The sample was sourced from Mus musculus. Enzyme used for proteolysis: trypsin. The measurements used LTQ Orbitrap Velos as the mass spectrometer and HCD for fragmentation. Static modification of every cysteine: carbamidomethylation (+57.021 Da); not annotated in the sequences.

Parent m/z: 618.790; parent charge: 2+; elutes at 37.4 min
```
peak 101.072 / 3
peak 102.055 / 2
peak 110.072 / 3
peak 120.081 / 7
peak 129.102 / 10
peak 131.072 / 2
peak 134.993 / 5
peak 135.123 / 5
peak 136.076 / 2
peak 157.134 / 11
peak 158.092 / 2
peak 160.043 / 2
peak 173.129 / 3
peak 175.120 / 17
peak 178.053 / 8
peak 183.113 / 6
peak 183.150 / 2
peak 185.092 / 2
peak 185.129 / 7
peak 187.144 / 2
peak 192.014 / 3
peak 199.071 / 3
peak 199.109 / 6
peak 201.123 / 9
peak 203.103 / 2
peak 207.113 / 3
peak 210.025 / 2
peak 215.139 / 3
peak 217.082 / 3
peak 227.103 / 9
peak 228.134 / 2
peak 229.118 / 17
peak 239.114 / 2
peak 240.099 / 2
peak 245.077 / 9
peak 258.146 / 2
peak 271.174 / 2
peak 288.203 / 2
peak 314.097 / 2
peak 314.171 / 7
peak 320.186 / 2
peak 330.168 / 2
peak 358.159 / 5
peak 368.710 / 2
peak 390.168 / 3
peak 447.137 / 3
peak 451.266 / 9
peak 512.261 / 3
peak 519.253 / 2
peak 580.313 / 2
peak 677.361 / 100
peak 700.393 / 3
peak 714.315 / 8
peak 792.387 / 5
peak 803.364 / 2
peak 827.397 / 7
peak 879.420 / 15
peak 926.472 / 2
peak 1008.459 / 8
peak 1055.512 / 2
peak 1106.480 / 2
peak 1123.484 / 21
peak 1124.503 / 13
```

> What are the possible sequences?
IN[+0.9840]ESDPEYLR
Confidence: firm, 99%

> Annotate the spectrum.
{"imm(E)": 102.055, "imm(Y)": 136.076, "y1-NH3": 158.092, "y1": 175.120, "int(ES-H2O)": 199.071, "int(PE-CO)": 199.109, "a2": 201.123, "int(ES)": 217.082, "int(PE)": 227.103, "b2": 229.118, "int(N[+0.9840]E)": 245.077, "y2-NH3": 271.174, "y2": 288.203, "a3": 330.168, "b3": 358.159, "int(PEY)": 390.168, "int(N[+0.9840]ESD)": 447.137, "y3": 451.266, "y4": 580.313, "y5": 677.361, "y6": 792.387, "y7": 879.420, "y8": 1008.459, "y9": 1123.484}

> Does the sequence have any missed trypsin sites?
No, none.